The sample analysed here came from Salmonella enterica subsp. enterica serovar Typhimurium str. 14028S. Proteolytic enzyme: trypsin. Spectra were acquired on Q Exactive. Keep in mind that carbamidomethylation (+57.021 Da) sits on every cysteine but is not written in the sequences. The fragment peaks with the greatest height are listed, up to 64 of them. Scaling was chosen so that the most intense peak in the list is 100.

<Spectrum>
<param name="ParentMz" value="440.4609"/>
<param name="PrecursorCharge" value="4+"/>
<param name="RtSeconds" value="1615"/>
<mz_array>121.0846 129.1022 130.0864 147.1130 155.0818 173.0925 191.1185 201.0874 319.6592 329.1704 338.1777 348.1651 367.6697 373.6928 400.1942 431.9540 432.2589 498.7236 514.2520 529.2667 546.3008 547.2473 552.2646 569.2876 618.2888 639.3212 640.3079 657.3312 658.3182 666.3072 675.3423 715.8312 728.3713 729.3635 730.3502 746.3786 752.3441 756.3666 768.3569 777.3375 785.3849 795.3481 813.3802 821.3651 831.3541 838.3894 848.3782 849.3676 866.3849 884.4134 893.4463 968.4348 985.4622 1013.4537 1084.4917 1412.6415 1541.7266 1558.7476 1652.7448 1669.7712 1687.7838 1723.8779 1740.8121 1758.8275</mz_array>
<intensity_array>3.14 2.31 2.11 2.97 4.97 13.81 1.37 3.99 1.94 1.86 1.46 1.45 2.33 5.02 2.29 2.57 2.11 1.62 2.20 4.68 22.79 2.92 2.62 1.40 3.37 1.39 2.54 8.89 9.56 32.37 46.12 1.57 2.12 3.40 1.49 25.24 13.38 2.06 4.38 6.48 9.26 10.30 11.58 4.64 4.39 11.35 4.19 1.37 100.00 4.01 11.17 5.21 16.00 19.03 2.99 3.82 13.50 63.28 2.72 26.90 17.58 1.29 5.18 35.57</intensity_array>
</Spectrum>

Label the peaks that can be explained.
y1+ = 147.11, y3+ = 432.26, y4+ = 546.30, y5+ = 675.34, y5++ = 338.18, y6+ = 746.38, y6++ = 373.69, y7+ = 893.45, y14+ = 1558.75, y15+ = 1687.78, b2+ = 201.09, b7++ = 348.17, b8+ = 752.34, b9+ = 866.38, b10+ = 1013.45, b11+ = 1084.49, y1-H2O+ = 129.10, y1-NH3+ = 130.09, y5-H2O+ = 657.33, y5-NH3+ = 658.32, y5-H2O++ = 329.17, y6-H2O+ = 728.37, y14-NH3+ = 1541.73, y15-H2O+ = 1669.77, b8-H2O++ = 367.67, b9-H2O+ = 848.38, b9-NH3+ = 849.37, b10-NH3++ = 498.72, a2+ = 173.09, a9+ = 838.39, a10+ = 985.46, parent+ = 1758.83, ENR internal = 400.19

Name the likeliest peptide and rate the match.
#1 AEHRGGSGNFAENREK, secure, 99%

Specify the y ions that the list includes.
y1, y3, y4, y5, y6, y7, y14 and y15.

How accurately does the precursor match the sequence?
The theoretical m/z is 440.4621, which gives an error of -2.8 ppm.